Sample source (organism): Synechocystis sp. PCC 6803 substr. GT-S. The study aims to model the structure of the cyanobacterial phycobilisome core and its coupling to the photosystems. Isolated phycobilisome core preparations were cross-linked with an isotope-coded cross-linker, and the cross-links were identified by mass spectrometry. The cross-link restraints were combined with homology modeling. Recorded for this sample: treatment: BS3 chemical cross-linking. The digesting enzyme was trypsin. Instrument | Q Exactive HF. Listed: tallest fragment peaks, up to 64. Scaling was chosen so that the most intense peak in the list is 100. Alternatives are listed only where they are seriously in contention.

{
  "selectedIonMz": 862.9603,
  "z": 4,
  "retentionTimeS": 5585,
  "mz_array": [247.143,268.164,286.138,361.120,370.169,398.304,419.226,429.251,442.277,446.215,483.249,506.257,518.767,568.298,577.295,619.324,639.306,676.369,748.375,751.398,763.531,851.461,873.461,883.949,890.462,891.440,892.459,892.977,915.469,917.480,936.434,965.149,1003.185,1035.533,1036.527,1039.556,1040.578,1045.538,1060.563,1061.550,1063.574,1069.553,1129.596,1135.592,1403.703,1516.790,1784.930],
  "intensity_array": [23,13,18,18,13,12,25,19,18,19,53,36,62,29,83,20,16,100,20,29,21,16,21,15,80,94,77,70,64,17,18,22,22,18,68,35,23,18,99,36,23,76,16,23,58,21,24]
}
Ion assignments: 419.226 y4, 506.257 y5, 577.295 y6, 676.369 y7, 890.462 y9, 1060.563 y11, 1403.703 y14, 1516.790 y15, 1063.574 y22++, 751.398 b8, 483.249 b10++, 1036.527 b11, 518.767 b11++, 1135.592 b12, 568.298 b12++, 268.164 PVA internal, 286.138 VDA internal, 429.251 ALMI internal
Peptide: AHGGALMIVDAVTSLGATPVAIDDLGLDVVASGSQK
Match confidence: fairly high, 90%
Competing matches: none
Elemental formula: C149H250N40O51S
Theoretical neutral mass: 3447.7919 Da
Intensity explained: 49%
Bond coverage: 13 of 35
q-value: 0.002
Protein's organism: Synechocystis sp.
Measured neutral mass: 3447.812 Da
Order not shown by the fragments: A1-I8, V9-D10, T13-S14, L15-A21, D23-L25, G26-L27, D28-V29, G33-K36